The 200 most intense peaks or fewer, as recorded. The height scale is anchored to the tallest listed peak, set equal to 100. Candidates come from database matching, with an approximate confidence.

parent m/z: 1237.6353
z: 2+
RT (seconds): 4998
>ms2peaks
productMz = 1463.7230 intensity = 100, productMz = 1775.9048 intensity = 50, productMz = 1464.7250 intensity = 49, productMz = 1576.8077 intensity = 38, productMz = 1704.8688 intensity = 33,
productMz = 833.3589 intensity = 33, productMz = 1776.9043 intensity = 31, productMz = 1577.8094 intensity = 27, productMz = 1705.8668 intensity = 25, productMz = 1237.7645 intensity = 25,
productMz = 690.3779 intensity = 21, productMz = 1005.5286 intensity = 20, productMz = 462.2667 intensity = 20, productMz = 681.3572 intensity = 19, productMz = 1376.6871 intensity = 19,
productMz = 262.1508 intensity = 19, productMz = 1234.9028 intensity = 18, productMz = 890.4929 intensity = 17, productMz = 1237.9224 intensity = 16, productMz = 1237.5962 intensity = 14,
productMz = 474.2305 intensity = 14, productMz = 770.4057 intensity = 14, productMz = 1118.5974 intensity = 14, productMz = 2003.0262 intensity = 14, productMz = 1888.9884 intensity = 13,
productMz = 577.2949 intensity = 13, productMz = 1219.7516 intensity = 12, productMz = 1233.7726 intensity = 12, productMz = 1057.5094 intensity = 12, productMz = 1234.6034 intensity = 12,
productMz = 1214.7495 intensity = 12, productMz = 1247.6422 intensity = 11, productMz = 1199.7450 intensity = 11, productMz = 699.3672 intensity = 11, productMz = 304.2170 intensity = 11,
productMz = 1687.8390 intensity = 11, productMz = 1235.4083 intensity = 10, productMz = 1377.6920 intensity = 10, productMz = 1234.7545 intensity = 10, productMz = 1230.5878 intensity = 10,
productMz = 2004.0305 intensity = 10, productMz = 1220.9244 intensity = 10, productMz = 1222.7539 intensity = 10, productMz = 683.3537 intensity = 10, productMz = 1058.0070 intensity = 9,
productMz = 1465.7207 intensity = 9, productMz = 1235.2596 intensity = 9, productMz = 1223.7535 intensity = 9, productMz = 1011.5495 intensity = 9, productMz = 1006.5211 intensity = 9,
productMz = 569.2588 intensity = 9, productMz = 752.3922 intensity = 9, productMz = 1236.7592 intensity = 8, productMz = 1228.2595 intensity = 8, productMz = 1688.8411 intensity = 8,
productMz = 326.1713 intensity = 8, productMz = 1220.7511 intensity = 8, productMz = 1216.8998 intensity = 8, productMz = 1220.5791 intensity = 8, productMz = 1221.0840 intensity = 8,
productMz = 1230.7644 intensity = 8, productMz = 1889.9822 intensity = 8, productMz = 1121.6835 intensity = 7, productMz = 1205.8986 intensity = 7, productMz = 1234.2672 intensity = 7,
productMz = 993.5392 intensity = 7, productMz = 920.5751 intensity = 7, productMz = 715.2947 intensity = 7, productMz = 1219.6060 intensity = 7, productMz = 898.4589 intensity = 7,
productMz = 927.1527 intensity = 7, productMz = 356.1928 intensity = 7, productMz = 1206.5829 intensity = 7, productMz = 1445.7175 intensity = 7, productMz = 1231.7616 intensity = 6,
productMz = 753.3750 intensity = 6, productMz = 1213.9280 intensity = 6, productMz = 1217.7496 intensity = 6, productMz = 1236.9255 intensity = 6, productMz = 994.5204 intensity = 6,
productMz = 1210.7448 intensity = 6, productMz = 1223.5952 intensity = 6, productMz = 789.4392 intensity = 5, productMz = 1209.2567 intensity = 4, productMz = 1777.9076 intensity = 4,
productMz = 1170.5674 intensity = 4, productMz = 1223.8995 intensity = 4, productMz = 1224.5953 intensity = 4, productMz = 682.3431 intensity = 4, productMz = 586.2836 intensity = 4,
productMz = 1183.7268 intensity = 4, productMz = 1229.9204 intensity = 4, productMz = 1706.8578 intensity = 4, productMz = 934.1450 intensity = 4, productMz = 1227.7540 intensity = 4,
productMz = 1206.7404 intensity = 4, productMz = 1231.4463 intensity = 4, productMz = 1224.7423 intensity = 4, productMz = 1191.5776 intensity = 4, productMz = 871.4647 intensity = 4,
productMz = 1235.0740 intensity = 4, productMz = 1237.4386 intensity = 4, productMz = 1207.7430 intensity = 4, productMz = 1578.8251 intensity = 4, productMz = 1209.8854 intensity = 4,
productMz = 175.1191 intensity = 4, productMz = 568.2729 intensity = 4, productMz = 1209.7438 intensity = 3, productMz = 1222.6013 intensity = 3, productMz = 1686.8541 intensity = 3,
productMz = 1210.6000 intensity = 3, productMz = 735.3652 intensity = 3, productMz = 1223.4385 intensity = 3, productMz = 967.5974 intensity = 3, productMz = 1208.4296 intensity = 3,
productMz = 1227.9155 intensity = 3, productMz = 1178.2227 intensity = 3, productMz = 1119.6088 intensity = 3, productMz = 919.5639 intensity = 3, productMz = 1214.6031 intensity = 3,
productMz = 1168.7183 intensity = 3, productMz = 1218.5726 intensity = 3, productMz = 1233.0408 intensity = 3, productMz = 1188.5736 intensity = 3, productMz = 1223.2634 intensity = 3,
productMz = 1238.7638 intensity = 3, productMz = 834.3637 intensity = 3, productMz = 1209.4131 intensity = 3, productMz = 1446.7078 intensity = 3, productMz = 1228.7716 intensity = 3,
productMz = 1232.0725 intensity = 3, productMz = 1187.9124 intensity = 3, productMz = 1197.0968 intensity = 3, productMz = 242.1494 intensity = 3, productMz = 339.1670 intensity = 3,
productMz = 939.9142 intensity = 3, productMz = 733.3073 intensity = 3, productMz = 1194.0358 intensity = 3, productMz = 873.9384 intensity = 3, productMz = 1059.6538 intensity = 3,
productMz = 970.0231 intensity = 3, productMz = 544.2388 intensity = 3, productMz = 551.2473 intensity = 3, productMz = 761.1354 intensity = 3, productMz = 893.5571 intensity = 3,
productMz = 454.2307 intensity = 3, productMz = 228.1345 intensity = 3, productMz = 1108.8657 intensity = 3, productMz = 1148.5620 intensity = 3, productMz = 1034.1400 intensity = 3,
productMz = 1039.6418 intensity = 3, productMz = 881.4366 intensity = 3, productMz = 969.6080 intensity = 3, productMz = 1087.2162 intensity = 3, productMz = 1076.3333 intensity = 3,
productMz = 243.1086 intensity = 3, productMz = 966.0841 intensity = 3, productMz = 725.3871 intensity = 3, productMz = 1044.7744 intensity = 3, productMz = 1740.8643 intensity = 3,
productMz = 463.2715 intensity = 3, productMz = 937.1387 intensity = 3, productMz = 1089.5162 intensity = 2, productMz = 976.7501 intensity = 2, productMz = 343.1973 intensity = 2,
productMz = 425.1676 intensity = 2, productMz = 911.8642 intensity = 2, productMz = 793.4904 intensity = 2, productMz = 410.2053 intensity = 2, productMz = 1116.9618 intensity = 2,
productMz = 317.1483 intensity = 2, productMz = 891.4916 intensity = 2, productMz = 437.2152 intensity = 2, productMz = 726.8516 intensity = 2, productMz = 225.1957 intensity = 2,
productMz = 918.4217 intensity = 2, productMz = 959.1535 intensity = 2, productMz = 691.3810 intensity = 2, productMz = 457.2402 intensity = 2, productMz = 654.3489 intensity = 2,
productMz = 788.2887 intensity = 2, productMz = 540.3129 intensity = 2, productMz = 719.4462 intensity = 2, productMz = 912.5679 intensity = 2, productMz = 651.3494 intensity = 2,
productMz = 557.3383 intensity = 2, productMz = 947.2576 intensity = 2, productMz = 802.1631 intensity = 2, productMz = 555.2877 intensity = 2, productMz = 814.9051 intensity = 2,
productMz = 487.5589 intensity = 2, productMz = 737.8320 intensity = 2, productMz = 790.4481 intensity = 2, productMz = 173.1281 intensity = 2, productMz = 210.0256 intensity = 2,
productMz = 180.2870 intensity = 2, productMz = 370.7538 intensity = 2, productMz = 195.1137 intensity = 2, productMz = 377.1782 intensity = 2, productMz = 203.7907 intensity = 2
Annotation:
y1+	175.1191
y2+	262.1508
y4+	462.2667
y5+	577.2949
y6+	690.3779
y7+	789.4392
y8+	890.4929
y9+	1005.5286
y10+	1118.5974
y11+	1247.6422
y12+	1376.6871
y13+	1463.7230
y14+	1576.8077
y15+	1704.8688
y16+	1775.9048
y17+	1888.9884
y18+	2003.0262
b5+	586.2836
b6+	699.3672
b7+	770.4057
b8+	898.4589
b9+	1011.5495
y13-H2O+	1445.7175
y15-H2O+	1686.8541
y15-NH3+	1687.8390
b3-H2O+	326.1713
b4-H2O+	454.2307
b5-H2O+	568.2729
b5-NH3+	569.2588
b6-H2O+	681.3572
b6-NH3+	682.3431
b7-H2O+	752.3922
b7-NH3+	753.3750
b8-NH3+	881.4366
b9-H2O+	993.5392
b9-NH3+	994.5204
b11-NH3+	1210.6000
int NL	228.1345
int LQ	242.1494
int QN	243.1086
int TLQ	343.1973
int LQN	356.1928
int TLQN	457.2402
y4+ isotope	463.2715
y6+ isotope	691.3810
y7+ isotope	790.4481
y8+ isotope	891.4916
y10+ isotope	1119.6088
y12+ isotope	1377.6920
y13+ isotope	1464.7250
y13+ 2nd isotope	1465.7207
y14+ isotope	1577.8094
y14+ 2nd isotope	1578.8251
y15-NH3+ isotope	1688.8411
y15+ isotope	1705.8668
y15+ 2nd isotope	1706.8578
y16+ isotope	1776.9043
y16+ 2nd isotope	1777.9076
y17+ isotope	1889.9822
y18+ isotope	2004.0305
Rank 1: ETLQNLAQISEEIDTVLDSISR - 99%
Chemical formula: C104H176N28O41
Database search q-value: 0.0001
Precursor neutral mass: 2473.256 Da
Stretches of unproven order: E1-Q4, S19-I20

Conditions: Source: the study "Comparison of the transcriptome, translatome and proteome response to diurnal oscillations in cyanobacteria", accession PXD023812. Species: Synechocystis sp. PCC 6803 substr. GT-I. The sample: strain: PCC 6803 substrain GT-I; material: cells; medium: BG-11; setting: turbidostat photobioreactor, artificial day-night light regime, 7% CO2. The proteins were cleaved with trypsin. Fragmentation: HCD; instrument: Q Exactive HF.